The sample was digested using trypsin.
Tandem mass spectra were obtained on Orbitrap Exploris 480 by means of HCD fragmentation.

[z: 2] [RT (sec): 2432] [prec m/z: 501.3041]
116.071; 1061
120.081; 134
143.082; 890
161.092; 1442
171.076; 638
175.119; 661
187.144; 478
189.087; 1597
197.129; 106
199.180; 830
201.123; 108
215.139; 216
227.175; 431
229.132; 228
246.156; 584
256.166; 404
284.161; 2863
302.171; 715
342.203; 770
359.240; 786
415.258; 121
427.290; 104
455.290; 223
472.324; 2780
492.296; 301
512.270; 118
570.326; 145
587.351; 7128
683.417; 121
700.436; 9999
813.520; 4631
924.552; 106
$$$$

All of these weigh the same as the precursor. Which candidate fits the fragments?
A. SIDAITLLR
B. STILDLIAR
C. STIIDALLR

Answer: B
b and y ions matched in the spectrum: 2 for A, 10 for B and 8 for C.

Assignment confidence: 99%
Marked peaks: 700.436 y6, 587.351 y5, 813.520 y7, 284.161 b3-H2O, 472.324 y4, 189.087 b2, 161.092 a2, 199.180 internal IL-CO, 359.240 y3, 342.203 internal ILD, 302.171 b3, 175.119 y1, 171.076 b2-H2O, 246.156 y2, 187.144 internal TI-CO, 227.175 internal IL, 492.296 prec-H2O^2, 229.132 y2-NH3, 455.290 internal ILDL, 215.139 internal TI, 570.326 y5-NH3, 415.258 b4, 512.270 b5-H2O, 197.129 internal TI-H2O